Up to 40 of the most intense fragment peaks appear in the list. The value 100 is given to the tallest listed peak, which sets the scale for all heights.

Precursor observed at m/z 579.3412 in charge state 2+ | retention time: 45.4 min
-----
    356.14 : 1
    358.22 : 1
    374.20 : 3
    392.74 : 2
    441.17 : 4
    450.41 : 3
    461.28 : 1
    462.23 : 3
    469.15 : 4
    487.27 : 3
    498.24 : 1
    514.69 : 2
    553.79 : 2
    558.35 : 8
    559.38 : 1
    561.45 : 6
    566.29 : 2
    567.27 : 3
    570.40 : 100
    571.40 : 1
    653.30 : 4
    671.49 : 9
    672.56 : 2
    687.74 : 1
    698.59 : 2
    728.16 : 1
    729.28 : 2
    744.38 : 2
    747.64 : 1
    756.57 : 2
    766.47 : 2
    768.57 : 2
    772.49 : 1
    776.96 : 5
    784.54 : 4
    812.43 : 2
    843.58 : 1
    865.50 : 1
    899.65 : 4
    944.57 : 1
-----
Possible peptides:
- EEDILAIVKK, near certain, 99%
Modifications: none
Error: -2.2 ppm
Matched intensity: 67%
Bond coverage: 2 of 9
Order not fixed by the main ion series: D3-L5, A6-K10
Ion assignments:
y8++: 450.41
b4-H2O+: 469.15
y5+: 558.35
y5+ M+1: 559.38
precursor-H2O++: 570.40
b6-H2O+: 653.30
y6+ or b6+: 671.49
a7+: 756.57
y8+: 899.65

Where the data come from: Sample conditions: run type: fraction series; organism: Methanosaeta and Candidatus Velamenicoccus archaeovorus (enrichment culture); material: cells; medium: methanogenic medium with limonene as carbon source; fraction: gel slice 10. The protein sample was treated with trypsin for digestion. Tandem mass spectra were obtained on LTQ Orbitrap Velos by means of CID fragmentation. Expect fragment mass errors of up to 0.5 m/z.